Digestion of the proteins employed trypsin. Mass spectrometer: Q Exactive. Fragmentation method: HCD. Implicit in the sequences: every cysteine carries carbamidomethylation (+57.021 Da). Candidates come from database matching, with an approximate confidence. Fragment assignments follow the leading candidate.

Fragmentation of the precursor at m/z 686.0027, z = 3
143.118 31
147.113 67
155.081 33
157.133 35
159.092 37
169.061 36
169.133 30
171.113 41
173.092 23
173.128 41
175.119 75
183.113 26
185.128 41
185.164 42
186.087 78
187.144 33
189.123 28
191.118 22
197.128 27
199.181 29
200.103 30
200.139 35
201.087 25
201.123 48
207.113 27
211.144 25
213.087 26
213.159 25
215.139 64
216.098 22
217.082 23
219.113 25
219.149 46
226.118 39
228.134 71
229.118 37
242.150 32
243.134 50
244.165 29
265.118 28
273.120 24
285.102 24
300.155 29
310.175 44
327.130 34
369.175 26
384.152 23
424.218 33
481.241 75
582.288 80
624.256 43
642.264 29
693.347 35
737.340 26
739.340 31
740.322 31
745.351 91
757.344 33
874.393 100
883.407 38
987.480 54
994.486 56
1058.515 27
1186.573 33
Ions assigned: 147.11: y1 +K | 310.18: y2 +Y | 424.22: y3 +N | 481.24: y4 +G | 582.29: y5 +T | 745.35: y6 +Y | 874.39: y7 +E | 987.48: y8 +L | 1058.52: y9 +A | 1186.57: y11 +GA | 186.09: b2 +GQ | 757.34: b8 | 169.06: b2-NH3 | 739.34: b8-H2O | 740.32: b8-NH3 | 200.10: internal GAA | 228.13: internal GAV | 242.15: internal IGA | 273.12: internal NTG
Hits:
* GQENTGAVIGAALEYTGNYK: confident
Formula: C89H138N24O32
Matched intensity: 39%
Cleavages seen: 12 of 19
Order taken from the database: G1-Q2, E3-V8, G10-A11